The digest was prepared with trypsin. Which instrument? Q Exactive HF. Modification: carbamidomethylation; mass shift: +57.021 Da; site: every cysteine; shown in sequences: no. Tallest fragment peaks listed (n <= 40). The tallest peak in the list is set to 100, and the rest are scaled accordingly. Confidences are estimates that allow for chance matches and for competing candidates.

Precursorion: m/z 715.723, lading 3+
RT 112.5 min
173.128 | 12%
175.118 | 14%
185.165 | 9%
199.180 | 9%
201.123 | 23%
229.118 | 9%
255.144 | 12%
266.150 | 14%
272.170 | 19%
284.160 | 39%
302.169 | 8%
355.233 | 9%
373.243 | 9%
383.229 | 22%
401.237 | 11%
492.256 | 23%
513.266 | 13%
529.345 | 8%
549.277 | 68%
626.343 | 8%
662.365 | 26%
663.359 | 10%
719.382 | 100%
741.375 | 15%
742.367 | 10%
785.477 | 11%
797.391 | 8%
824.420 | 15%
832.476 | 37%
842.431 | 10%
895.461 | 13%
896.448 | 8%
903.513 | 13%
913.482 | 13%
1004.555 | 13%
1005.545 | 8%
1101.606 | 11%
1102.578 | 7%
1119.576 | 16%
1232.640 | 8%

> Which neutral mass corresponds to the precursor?
Taking the proton mass 1.00728 off the m/z and then multiplying by 3 gives 2144.147 Da.

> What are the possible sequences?
#1 ISTVPSGSLALDTALGIGGYPR (99%)

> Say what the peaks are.
a(2) at 173.128 | y(1) at 175.118 | b(2) at 201.123 | internal LD at 229.118 | y(2)-NH3 at 255.144 | y(2) at 272.170 | b(3)-H2O at 284.160 | b(3) at 302.169 | internal ALGI at 355.233 | a(4) at 373.243 | b(4)-H2O at 383.229 | b(4) at 401.237 | y(4) at 492.256 | internal PSGSLA at 513.266 | y(5) at 549.277 | y(6) at 662.365 | y(7) at 719.382 | y(8) at 832.476 | y(9) at 903.513 | b(10) at 913.482 | y(10) at 1004.555 | y(11) at 1119.576 | y(12) at 1232.640

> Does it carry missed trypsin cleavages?
Zero missed sites.

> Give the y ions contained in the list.
y1, y2, y4, y5, y6, y7, y8, y9, y10, y11 and y12.

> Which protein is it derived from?
Protein RecA (recA, A0ABM5LWG4), residues 35 to 56.

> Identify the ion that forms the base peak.
At m/z 719.382: y(7), corresponding to the last 7 residues (GIGGYPR), charge 1+.